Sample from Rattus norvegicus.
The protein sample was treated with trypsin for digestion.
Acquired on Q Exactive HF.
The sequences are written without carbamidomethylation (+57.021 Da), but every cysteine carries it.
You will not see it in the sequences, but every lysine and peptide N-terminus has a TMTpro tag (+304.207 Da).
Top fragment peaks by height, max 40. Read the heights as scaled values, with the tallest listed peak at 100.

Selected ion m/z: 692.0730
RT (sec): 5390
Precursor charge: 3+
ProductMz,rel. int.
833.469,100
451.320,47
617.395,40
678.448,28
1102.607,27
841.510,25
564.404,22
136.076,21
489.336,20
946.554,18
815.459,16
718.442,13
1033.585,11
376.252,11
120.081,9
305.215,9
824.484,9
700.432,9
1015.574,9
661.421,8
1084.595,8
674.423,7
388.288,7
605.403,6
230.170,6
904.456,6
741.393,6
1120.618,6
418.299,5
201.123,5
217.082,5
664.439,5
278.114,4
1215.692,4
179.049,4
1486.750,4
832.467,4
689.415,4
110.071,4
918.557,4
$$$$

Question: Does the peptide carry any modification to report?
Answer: Nope.

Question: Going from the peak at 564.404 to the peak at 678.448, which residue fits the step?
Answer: The residue mass of asparagine (N) is 114.043, which matches the gap of 114.044.

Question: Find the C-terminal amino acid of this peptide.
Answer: Lysine (K).

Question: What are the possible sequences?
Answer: ALQTDISSLYNLK
Reliability: 0.99

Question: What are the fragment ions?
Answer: immonium Y at 136.08, internal IS at 201.12, internal TD at 217.08, internal YN at 278.11, whole tag at 305.22, b_1 at 376.25, y_1 at 451.32, b_2 at 489.34, y_2 at 564.40, b_3 at 617.40, y_3-NH3 at 661.42, y_3 at 678.45, b_4-H2O at 700.43, b_4 at 718.44, b_5-H2O at 815.46, y_4-NH3 at 824.48, b_5 at 833.47, y_4 at 841.51, a_6 at 918.56, b_6 at 946.55, b_7-H2O at 1015.57, b_7 at 1033.59, b_8-H2O at 1102.61, b_8 at 1120.62, b_9-H2O at 1215.69

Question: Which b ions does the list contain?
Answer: b1, b2, b3, b4, b5, b6, b7 and b8.

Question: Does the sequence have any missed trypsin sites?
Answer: None were missed.